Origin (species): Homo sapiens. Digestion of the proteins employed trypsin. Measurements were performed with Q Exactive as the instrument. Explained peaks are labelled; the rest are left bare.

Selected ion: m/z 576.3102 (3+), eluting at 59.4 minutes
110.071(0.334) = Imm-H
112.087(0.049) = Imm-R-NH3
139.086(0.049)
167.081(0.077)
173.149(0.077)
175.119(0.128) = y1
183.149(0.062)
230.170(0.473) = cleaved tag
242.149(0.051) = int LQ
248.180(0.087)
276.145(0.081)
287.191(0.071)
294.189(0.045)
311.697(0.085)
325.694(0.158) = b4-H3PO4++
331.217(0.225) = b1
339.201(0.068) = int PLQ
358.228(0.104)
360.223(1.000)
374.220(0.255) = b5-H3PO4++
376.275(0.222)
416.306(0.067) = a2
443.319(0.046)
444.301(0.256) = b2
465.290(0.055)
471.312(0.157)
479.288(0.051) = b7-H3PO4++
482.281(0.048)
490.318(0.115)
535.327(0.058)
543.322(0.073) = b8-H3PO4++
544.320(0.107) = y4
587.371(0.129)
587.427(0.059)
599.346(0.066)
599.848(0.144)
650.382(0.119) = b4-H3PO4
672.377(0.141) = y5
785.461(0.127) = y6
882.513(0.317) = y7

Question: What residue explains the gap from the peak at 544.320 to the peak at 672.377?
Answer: For a gap of 128.057, the match is glutamine (Q), with residue mass 128.059.

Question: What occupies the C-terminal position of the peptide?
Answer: R (arginine).

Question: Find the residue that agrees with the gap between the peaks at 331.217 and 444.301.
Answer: Taking the difference yields 113.084, in agreement with leucine or isoleucine (L/I), residue mass 113.084.

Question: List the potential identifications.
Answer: {"(+229.16)-TLHS(+79.97)PPLQLQQR": 0.99}